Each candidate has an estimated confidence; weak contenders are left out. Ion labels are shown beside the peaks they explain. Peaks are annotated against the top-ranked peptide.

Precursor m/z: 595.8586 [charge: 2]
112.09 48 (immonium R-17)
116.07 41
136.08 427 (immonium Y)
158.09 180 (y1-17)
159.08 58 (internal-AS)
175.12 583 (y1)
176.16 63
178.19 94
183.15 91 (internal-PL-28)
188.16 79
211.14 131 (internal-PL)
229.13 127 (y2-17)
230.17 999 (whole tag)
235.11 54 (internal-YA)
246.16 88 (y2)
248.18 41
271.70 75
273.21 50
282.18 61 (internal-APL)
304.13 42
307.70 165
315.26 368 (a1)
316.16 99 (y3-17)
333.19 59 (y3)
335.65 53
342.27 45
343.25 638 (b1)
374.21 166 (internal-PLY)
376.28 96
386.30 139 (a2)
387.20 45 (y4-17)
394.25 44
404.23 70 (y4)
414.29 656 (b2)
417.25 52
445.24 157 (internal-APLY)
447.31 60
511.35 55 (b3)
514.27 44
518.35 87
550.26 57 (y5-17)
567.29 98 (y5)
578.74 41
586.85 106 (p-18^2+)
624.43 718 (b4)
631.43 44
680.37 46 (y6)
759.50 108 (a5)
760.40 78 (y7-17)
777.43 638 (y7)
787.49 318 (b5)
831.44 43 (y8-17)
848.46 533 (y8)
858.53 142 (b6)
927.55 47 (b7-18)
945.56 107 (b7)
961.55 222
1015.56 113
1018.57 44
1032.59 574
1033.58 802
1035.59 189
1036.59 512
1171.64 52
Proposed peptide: [+229.1629]-LAPLYASAR, almost certain, 99%
Modified residues: a TMT 6/10/11-plex tag on the N-terminus; Share of listed intensity explained: 69%; Backbone bonds with an ion: 8 of 8; Protein: Leukotriene C4 synthase (LTC4S, Q16873); Position in protein: 105-113; Taxon: Homo sapiens; Order taken from the database: none

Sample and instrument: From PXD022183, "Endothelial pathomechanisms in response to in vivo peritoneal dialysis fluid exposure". Sample from Homo sapiens. For digestion, trypsin was used. Instrument and fragmentation method: Q Exactive, HCD.